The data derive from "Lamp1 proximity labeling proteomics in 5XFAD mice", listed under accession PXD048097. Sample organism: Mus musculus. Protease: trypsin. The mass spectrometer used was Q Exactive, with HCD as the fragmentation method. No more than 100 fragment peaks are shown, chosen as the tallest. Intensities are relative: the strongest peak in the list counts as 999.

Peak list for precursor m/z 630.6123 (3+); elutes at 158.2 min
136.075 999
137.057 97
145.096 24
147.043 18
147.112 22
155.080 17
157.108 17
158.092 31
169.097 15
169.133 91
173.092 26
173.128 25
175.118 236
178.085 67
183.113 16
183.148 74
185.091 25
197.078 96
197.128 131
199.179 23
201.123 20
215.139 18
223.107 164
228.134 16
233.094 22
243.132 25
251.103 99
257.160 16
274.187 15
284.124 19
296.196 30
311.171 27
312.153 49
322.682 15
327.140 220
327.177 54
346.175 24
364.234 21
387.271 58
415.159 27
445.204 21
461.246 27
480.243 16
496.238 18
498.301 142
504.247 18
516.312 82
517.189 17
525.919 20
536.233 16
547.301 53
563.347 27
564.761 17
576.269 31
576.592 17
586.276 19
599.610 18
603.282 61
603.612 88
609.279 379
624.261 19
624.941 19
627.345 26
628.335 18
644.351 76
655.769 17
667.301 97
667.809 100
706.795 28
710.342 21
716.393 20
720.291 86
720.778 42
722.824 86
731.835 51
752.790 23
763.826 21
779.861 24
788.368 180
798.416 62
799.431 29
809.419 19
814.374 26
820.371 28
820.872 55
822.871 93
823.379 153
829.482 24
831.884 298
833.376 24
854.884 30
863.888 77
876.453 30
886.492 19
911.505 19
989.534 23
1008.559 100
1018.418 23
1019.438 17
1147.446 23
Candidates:
1. YSLEYYM(+15.99)GLAEELVR + a calcium ion in place of two protons (+37.947 Da) (site open) | 90%
Measured neutral mass: 1888.815 Da
Matched peaks: [(175.12, "y1"), (274.19, "y2"), (387.27, "y3"), (516.31, "y4"), (716.39, "y6"), (829.48, "y7"), (886.49, "y8"), (763.83, "y12^2+"), (820.37, "y13^2+"), (863.89, "y14^2+"), (251.10, "b2"), (157.11, "y1-18"), (158.09, "y1-17"), (257.16, "y2-17"), (498.30, "y4-18"), (627.35, "y5-18"), (628.34, "y5-17"), (731.84, "y12-64^2+"), (788.37, "y13-64^2+"), (831.88, "y14-64^2+"), (854.88, "y14-18^2+"), (233.09, "b2-18"), (346.18, "b3-18"), (223.11, "a2"), (609.28, "prec-64^3+"), (624.94, "prec-17^3+"), (136.08, "immonium Y"), (820.87, "y13^2+ M+1")]